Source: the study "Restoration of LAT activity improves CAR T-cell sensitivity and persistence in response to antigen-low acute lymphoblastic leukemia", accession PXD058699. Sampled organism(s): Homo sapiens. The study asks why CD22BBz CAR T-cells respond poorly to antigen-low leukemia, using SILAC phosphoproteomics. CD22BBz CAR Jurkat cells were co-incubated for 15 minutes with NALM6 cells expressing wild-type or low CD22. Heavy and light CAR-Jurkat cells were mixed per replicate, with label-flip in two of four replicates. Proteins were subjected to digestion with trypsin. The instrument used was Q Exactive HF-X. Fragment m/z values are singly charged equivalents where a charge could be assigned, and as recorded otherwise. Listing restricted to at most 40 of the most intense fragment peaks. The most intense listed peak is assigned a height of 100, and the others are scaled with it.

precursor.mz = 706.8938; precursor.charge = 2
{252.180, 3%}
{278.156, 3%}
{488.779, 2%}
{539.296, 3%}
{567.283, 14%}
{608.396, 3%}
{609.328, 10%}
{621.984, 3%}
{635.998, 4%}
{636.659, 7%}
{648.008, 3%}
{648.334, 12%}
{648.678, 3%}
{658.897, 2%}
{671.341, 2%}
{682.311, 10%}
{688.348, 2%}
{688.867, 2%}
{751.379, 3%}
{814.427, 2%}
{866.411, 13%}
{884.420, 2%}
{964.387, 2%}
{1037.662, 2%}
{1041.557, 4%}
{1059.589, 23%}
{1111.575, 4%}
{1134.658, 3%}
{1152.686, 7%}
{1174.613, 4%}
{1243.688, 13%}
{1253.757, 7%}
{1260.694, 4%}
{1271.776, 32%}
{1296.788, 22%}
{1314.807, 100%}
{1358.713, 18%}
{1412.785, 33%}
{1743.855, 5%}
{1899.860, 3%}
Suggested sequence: R[+6.0201]DK[+4.0251]S[+79.9663]PGR[+6.0201]PLER[+6.0201] (confidence 90%)
Elemental formula: C36[13C]18H92[2H]4N21O20P | Theoretical neutral mass: 1411.7733 Da | Matched intensity: 12% | From protein: Citron Rho-interacting kinase (CIT, O14578) | Residues: 1968-1978 | Organism: Homo sapiens | Precursor neutral mass: 1411.773 Da
Fragment annotation: 278.156 = b2, 1037.662 = y9-H3PO4, 1134.658 = b10-H3PO4, 1152.686 = y10-H3PO4, 1412.785 = precursor